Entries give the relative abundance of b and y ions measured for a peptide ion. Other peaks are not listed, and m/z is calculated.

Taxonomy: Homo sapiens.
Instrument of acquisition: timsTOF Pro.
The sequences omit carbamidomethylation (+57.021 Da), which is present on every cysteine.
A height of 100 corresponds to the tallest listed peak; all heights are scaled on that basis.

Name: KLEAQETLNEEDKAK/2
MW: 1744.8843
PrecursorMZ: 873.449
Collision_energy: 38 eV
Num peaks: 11
346.245 86 y3
461.272 9 y4
570.325 21 b5
590.314 46 y5
719.357 100 y6
833.400 83 y7
1027.542 11 b9
1047.532 45 y9
1156.584 67 b10
1375.670 45 y12
1400.654 76 b12

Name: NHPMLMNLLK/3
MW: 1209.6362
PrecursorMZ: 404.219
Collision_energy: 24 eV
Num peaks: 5
349.162 100 b3
480.202 98 b4
487.324 78 y4
593.286 84 b5
618.364 87 y5

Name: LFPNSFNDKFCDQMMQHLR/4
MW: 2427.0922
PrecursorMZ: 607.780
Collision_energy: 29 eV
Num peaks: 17
425.262 58 y3
553.320 30 y4
609.762 47 y9^2
683.297 77 y10^2
684.361 100 y5
706.356 50 b6
747.344 66 y11^2
804.858 47 y12^2
815.401 84 y6
861.879 36 y13^2
935.426 66 b8
943.460 66 y7
978.929 60 y15^2
1035.951 27 y16^2
1058.487 33 y8
1218.518 33 y9
1365.586 38 y10

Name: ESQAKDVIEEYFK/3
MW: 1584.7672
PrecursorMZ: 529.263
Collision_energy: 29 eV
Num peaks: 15
294.181 83 y2
416.178 52 b4
457.245 84 y3
544.273 100 b5
585.806 44 y9^2
586.287 99 y4
659.299 67 b6
715.330 96 y5
728.870 56 y12^2
758.368 56 b7
828.414 33 y6
871.452 50 b8
927.482 47 y7
1042.509 7 y8
1129.537 41 b10

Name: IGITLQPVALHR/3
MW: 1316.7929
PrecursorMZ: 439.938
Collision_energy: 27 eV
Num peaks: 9
312.178 53 y2
385.245 53 b4
425.262 63 y3
496.299 47 y4
595.367 76 y5
626.387 33 b6
692.420 100 y6
820.479 55 y7
933.563 73 y8